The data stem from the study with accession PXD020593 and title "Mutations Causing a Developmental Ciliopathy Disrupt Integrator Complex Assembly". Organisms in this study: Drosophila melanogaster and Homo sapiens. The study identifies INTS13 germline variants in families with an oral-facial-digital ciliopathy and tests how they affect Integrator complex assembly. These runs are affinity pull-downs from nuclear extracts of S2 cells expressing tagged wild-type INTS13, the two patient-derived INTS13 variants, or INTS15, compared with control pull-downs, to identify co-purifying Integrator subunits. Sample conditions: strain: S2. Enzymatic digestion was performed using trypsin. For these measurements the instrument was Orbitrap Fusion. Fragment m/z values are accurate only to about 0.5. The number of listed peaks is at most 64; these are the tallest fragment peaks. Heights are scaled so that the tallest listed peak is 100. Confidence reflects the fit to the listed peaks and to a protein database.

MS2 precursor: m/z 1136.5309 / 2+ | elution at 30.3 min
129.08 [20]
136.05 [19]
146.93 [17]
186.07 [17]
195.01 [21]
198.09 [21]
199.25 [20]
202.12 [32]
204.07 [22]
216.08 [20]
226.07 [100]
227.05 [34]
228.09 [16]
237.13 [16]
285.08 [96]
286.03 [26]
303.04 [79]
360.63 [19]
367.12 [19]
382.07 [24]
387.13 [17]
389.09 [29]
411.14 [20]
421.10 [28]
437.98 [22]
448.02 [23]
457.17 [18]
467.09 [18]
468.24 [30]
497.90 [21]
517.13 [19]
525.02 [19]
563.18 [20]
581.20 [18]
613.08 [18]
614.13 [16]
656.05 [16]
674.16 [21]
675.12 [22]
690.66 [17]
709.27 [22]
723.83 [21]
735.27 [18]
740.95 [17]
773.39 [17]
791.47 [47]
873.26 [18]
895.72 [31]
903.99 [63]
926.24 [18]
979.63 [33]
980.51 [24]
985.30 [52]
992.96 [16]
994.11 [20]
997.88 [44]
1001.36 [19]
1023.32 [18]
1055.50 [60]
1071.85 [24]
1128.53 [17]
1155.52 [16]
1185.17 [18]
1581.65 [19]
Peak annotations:
* 146.93 = y1 +K
* 204.07 = y2 +G
* 367.12 = y3 +Y
* 468.24 = y4 +T
* 581.20 = y5 +L
* 1001.36 = y8 +EC[+57.0215]M
* 1581.65 = y14
* 791.47 = y14^2
* 903.99 = y16^2 +PQ
* 985.30 = y17^2 +Y
* 202.12 = b2 +SN
* 303.04 = b3 +T
* 563.18 = b5 +YP
* 129.08 = y1-H2O
* 186.07 = y2-H2O
* 1055.50 = y9-NH3
* 285.08 = b3-H2O
* 448.02 = b4-H2O
* 674.16 = b6-NH3
* 136.05 = immonium Y
Plausible peptides:
1) SNTYPQPEGLLAEC[+57.0215]MLTYGK (confident, 99%)
Formula: C99H154N24O33S2
Monoisotopic mass: 2271.0552 Da
Share of listed intensity explained: 41%
Bonds covered: 11 of 19
Protein's organism: Drosophila melanogaster
Stretches of unproven order: S1-N2, P7-A12, E13-M15